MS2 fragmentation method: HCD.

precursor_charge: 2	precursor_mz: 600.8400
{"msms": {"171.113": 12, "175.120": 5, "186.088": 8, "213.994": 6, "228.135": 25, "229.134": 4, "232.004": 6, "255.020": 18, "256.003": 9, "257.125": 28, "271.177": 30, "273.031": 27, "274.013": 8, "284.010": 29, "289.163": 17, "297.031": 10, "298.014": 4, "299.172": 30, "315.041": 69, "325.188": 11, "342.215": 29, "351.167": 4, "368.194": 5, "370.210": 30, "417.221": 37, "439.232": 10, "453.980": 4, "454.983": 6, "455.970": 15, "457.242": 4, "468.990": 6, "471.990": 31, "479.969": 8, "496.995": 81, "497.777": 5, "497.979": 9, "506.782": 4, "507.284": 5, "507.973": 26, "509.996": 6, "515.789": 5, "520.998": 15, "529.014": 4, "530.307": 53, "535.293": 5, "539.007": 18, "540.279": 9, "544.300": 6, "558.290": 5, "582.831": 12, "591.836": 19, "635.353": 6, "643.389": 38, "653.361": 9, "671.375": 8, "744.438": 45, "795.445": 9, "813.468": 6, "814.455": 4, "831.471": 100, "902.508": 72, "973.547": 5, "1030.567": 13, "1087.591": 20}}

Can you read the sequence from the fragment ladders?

The precursor, m/z 600.8400 with charge state 2+, has neutral mass 1199.665 Da.

Starting from water plus a proton (19.018), the y series reads from the C-terminus:
y1 175.120: +156.102 = R
y2 289.163: +114.043 = N
y3 417.221: +128.058 = Q
y4 530.307: +113.086 = L/I
y5 643.389: +113.082 = L/I
y6 744.438: +101.049 = T
y7 831.471: +87.033 = S
y8 902.508: +71.037 = A
y9 973.547: +71.039 = A
y10 1030.567: +57.020 = G
y11 1087.591: +57.024 = G
Going from the last y ion to the whole peptide (MH+): 113.08 = L/I

Beginning at a proton (1.007), read the b ions from the N-terminus:
b2 171.113: +170.106 = perhaps A + V, or G + L/I (order unknown)
b3 228.135: +57.022 = G
b4 299.172: +71.037 = A
b5 370.210: +71.038 = A
b6 457.242: +87.032 = S
b7 558.290: +101.048 = T
b8 671.375: +113.085 = L/I

The spectrum is assigned to LGGAASTLLQNR, calculated mass 1199.662 Da. The mass differences alone cannot distinguish L from I.

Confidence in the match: 0.99
What each peak is:
m/z 831.471: y7
m/z 902.508: y8
m/z 530.307: y4
m/z 744.438: y6
m/z 643.389: y5
m/z 417.221: y3
m/z 370.210: b5
m/z 299.172: b4
m/z 271.177: a4
m/z 342.215: a5
m/z 257.125: internal-GGAA
m/z 228.135: b3
m/z 1087.591: y11
m/z 591.836: p-H2O++
m/z 289.163: y2
m/z 1030.567: y10
m/z 171.113: b2
m/z 439.232: b6-H2O
m/z 540.279: b7-H2O
m/z 653.361: b8-H2O
m/z 671.375: b8
m/z 186.088: internal-GGA
m/z 544.300: y11++
m/z 813.468: y7-H2O
m/z 973.547: y9
m/z 558.290: b7
m/z 175.120: y1
m/z 535.293: y11-H2O++
m/z 507.284: y10-H2O++ 13C
m/z 515.789: y10++
m/z 457.242: b6
m/z 506.782: y10-H2O++